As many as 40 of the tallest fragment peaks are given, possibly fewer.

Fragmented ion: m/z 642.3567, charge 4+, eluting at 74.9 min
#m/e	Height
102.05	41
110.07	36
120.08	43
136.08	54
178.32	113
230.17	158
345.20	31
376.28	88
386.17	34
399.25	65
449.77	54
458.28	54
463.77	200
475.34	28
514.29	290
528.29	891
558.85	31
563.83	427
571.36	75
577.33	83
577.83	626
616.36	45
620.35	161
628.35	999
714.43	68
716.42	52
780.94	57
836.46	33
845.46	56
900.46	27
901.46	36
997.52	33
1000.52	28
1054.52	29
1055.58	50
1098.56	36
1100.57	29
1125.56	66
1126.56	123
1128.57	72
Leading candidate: (+229.16)-VK(+72.02)NAYEESLDQLETLK(+229.16)R (35%)
Observed mass: 2565.398 Da
Identified fragments: 230.17 [intact tag] | 714.43 [b4] | 780.94 [y11^2+] | 845.46 [y12^2+] | 136.08 [imm. Y] | 716.42 [y10^2+] | 616.36 [y8^2+] | 102.05 [imm. E] | 836.46 [y12-H2O^2+] | 558.85 [y7^2+]

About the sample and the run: Organism: Mus musculus. The sample: strain: C57BL/6J; material: quadriceps muscle; extract: TiO2 phosphopeptide enrichment (acetyl-lysine flow-through); sex: female; mixed groups: young, aged, aged + Corylin, pooled reference. The peptides come from proteins digested with trypsin. The peptides were measured on Orbitrap Fusion Lumos.